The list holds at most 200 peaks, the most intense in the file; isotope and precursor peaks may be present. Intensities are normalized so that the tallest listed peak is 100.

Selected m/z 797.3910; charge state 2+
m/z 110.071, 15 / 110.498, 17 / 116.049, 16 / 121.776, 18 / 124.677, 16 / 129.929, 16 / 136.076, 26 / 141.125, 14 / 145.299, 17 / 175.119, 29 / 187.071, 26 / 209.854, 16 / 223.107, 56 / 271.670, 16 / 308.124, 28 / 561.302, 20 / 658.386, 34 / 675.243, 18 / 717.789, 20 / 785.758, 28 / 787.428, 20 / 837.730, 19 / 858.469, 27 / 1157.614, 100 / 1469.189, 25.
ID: SYGEPTTAEGVVLDR (strong, 90%)
Calculated monoisotopic mass: 1592.7682 Da
Matched intensity: 54%
Bond coverage: 6 of 14
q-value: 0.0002
Protein: Phospholipid-transporting ATPase (ATP8B1, A0A671VJF8)
Protein positions: 469-483
Order taken from the database: S1-G3, P5-T7, G10-D14
Assigned peaks:
m/z 175.119: y1
m/z 658.386: y6
m/z 787.428: y7
m/z 858.469: y8
m/z 1157.614: y11
m/z 308.124: b3
m/z 223.107: a2
m/z 187.071: int(GE)
m/z 136.076: imm. Y

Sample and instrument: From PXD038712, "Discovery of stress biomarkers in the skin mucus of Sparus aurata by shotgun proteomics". The sample comes from Sparus aurata. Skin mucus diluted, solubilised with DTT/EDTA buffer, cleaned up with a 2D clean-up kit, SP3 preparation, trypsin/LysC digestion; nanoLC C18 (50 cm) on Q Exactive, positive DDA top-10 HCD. Conditions of this sample: material: skin mucus; treatment: hypoxia. The digesting enzyme was trypsin. Acquisition was done on Q Exactive.